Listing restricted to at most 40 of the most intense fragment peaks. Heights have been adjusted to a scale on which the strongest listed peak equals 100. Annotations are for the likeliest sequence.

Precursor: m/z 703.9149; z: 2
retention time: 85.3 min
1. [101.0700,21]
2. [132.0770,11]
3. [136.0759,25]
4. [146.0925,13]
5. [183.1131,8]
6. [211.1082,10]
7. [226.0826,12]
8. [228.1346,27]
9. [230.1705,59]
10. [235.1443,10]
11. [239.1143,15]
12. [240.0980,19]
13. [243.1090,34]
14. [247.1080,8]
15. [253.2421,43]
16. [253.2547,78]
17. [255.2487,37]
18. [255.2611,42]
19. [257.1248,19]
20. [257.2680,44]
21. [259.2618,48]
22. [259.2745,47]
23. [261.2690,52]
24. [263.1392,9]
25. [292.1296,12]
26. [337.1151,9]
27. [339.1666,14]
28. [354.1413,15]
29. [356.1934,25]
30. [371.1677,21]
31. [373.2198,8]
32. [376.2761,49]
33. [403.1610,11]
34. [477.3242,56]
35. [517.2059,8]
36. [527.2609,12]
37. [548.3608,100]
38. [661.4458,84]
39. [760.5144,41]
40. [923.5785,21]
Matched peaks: 376.2761 y1 +K[TMT6plex]; 477.3242 y2 +T; 548.3608 y3 +A; 661.4458 y4 +I; 760.5144 y5 +V; 923.5785 y6 +Y; 228.1346 b2 +IN; 356.1934 b3 +Q; 211.1082 b2-NH3; 339.1666 b3-NH3; 371.1677 int NQQ; 101.0700 imm(Q); 136.0759 imm(Y); 230.1705 tag ion
Call: INQQYVIATK[TMT6plex] - 0.99
Mods: a TMT 6/10/11-plex tag on K10 | Molecular formula: C61[13C]4H108N15[15N]O18 | Calculated mass: 1405.8132 Da | Precursor error: +1.5 ppm | Explained intensity: 47% | Bond coverage: 8 of 9 | Neutral mass: 1405.815 Da | Stretches of unproven order: I1-N2

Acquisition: Species of origin: Mytilus galloprovincialis. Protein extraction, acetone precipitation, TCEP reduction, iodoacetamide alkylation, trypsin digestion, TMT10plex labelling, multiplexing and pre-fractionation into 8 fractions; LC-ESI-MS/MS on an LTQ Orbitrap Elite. Sample conditions: material: oocytes; multiplexed conditions: seawater control, DMSO 1.5 M, ethylene glycol 1.5 M, each cryoprotectant with flash freezing or monitored slow freezing; fraction: 4. Proteins were subjected to digestion with trypsin. Instrument for these spectra: LTQ Orbitrap Elite.